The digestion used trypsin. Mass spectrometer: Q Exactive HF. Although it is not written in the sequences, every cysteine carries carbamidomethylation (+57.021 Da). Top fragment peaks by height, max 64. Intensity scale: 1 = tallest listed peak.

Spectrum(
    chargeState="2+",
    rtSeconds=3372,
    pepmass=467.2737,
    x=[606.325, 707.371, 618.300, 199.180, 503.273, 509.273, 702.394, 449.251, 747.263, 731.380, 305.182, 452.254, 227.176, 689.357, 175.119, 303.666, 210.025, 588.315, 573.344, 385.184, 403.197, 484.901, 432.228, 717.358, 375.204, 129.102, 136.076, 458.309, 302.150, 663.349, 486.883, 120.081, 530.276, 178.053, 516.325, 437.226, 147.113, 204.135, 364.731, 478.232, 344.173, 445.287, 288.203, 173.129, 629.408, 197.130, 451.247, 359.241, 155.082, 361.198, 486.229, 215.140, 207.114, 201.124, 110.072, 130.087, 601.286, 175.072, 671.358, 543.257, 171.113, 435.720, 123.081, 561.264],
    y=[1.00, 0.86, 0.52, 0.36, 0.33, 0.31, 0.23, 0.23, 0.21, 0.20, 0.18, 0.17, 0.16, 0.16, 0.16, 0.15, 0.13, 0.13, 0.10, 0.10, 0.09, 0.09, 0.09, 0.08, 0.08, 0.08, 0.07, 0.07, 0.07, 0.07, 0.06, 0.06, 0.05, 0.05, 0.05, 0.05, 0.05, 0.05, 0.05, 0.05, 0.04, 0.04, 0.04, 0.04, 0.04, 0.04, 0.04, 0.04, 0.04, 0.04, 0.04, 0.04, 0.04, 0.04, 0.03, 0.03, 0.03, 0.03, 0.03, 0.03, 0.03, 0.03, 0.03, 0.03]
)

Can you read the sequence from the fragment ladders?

The precursor at m/z 467.2737 with charge 2+ has a neutral mass of 932.533 Da.

Stepping through the y ions from the C-terminus, beginning from water plus a proton (19.018):
y1 147.113: +128.095 = K
y2 204.135: +57.022 = G
y3 305.182: +101.047 = T
y4 452.254: +147.072 = F
y5 509.273: +57.019 = G
y6 606.325: +97.052 = P
y7 707.371: +101.046 = T
Subtract the last y ion from the whole peptide (MH+): 226.17 = perhaps L/I + L/I

From these steps alone: [226.17]TPGFTGK.

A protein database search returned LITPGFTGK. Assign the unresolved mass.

LI accounts for the 226.17 gap (calc. 226.168).
The peptide's calculated mass is 932.533 Da.

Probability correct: 99%
Interpreted peaks:
120.08	immonium F
129.10	y1-H2O
130.09	y1-NH3
147.11	y1
155.08	internal-PG
197.13	internal-IT-H2O
199.18	a2
204.14	y2
215.14	internal-IT
227.18	b2
302.15	internal-PGF
303.67	y6 2+
305.18	y3
403.20	internal-TPGF
452.25	y4
509.27	y5
588.32	y6-H2O
606.33	y6
689.36	y7-H2O
707.37	y7